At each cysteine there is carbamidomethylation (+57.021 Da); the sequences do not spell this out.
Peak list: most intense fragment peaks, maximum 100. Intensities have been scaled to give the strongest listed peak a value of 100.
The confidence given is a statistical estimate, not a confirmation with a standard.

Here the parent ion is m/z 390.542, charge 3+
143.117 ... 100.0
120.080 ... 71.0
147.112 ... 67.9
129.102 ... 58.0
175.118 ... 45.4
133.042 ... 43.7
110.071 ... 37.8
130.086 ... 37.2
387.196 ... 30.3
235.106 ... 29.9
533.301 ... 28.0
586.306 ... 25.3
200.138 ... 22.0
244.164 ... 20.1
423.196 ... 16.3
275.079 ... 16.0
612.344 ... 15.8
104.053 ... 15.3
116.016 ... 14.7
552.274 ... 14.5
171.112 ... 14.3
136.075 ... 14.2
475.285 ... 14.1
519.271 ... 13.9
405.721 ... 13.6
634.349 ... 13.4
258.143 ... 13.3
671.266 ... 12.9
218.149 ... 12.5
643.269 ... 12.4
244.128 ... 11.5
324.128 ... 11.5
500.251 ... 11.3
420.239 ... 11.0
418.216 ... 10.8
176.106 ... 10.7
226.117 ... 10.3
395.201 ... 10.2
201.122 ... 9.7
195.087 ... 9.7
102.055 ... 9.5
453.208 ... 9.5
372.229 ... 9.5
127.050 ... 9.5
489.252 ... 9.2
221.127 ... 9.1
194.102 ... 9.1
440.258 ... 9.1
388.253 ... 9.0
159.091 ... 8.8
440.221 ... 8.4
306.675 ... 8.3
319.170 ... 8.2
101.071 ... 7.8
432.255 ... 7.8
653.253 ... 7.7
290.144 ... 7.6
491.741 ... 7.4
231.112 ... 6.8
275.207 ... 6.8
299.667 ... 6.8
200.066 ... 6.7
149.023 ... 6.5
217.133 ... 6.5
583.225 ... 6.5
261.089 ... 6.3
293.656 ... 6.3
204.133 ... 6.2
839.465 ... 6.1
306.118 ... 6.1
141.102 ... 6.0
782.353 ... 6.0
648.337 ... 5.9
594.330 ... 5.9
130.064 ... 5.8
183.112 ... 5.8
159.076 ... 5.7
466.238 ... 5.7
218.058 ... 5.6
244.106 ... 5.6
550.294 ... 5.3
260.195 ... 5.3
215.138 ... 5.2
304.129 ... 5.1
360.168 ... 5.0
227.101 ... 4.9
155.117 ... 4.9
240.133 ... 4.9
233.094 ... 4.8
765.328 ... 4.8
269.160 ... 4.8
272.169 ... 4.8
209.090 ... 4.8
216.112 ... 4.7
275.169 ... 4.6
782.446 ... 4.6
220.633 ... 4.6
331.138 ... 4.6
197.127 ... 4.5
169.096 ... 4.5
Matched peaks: {"y1 +K": 147.11, "y2 +A": 218.15, "y4 +GL": 388.25, "y5 +S": 475.29, "y6 +H": 612.34, "y6^2": 306.68, "y8 +GI": 782.45, "y9 +G": 839.47, "y9^2": 420.24, "y10^2 +C": 500.25, "b2 +GL": 171.11, "b3 +C": 331.14, "b8": 782.35, "y1-18": 129.10, "y1-17": 130.09, "y2-18": 200.14, "y2-17": 201.12, "y6-18": 594.33, "y10-17^2": 491.74, "a2": 143.12, "int(SGL-18)": 240.13, "int(SGL)": 258.14, "int(CGG)": 275.08, "int(GIHS)": 395.20, "imm. H": 110.07, "imm. C(cam)": 133.04}
Peptide: GLCGGIHSGLAK
Chance of being right: 0.99
Close rivals: none found
PTMs: only the fixed ones; Elemental formula: C49H84N16O15S; Calculated monoisotopic mass: 1168.6023 Da; Bond coverage: 8 of 11; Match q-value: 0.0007; From protein: ATP synthase subunit gamma (LOC116297776, A0A6P8IB12); Protein positions: 100-111; Stretches of unproven order: G1-L2, G5-I6, G9-L10

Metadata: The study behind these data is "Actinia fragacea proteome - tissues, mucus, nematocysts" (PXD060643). Species of origin: Actinia fragacea. enzyme=trypsin. Instrument for these spectra: Q Exactive HF.